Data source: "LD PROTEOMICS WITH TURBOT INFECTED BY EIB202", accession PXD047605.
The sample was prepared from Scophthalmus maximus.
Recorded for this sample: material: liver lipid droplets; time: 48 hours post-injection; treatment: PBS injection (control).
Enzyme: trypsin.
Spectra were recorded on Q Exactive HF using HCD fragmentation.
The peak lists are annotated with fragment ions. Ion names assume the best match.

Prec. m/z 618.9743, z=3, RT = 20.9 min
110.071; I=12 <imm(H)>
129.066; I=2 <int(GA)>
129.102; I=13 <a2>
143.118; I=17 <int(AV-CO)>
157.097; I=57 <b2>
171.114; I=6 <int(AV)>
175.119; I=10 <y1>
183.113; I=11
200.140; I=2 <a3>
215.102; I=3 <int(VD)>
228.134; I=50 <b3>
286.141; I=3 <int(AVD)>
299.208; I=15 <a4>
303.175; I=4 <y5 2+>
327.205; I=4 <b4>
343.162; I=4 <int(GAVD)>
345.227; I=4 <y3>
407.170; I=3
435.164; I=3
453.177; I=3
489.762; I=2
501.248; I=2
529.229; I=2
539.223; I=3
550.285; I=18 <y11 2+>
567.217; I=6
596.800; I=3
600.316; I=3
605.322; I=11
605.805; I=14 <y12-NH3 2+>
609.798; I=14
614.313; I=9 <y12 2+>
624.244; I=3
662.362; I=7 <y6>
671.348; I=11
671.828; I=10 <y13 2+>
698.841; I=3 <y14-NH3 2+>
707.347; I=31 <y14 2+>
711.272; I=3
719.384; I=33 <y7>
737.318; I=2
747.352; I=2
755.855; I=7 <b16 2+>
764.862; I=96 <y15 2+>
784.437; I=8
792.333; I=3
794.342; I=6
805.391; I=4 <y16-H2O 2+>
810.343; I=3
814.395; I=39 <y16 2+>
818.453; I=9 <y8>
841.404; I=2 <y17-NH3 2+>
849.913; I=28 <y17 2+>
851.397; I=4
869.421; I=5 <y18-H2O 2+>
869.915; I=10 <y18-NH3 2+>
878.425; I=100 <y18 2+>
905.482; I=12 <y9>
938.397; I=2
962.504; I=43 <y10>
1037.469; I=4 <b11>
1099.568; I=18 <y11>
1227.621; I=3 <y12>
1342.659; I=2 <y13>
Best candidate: VGAVDADQHGSVGGPYGIR
Certainty: 99%
Close rivals: n/a
Formula: C79H123N25O27; Precursor mass error: -0.5 ppm; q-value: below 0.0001; Residues whose order the peaks leave open: P15-Y16, G17-I18